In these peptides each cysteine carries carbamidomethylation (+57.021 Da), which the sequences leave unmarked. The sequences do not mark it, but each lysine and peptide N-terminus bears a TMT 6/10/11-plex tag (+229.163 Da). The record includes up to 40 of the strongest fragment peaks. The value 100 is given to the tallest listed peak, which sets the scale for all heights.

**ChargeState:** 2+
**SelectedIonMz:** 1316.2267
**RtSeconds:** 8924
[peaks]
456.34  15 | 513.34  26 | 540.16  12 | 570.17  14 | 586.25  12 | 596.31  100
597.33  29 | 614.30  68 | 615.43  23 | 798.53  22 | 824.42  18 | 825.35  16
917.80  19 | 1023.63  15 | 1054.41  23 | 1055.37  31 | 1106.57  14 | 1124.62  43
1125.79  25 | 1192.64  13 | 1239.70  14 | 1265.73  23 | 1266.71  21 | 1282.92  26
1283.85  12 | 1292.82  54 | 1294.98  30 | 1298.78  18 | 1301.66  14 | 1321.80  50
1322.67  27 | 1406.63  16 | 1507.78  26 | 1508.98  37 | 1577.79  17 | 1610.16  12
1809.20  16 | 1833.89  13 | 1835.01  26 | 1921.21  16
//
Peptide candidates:
1) ILGTPSPQTWPGITELDGYK, probability 99%
Chemical formula: C116[13C]8H193N25[15N]2O35 | Theoretical neutral mass: 2630.4361 Da | Backbone bonds with an ion: 10 of 19 | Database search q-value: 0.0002 | Protein match: Cell division control protein 2 (PAPYR_7842, A0ABQ8UDE9) | Species: Paratrimastix pyriformis | Observed mass: 2630.439 Da
Ion assignments:
456.34: b2
513.34: b3
596.31: y3
597.33: y3+i
614.30: b4
615.43: b4+i
798.53: b6
824.42: y5
1023.63: b8
1054.41: y7
1106.57: b9-H2O
1124.62: b9
1125.79: b9+i
1292.82: b10-H2O
1321.80: y10
1322.67: y10+i
1507.78: y11
1577.79: b13
1833.89: y14

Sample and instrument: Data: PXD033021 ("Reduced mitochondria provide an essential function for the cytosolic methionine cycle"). The specimen is from Paratrimastix pyriformis. The sample: material: cells; tmt channels: differential centrifugation subcellular fractions (LOPIT). enzyme=trypsin. Fragmentation: CID; instrument: Orbitrap Fusion. Fragments were measured at unit resolution, so match them within 0.5 m/z.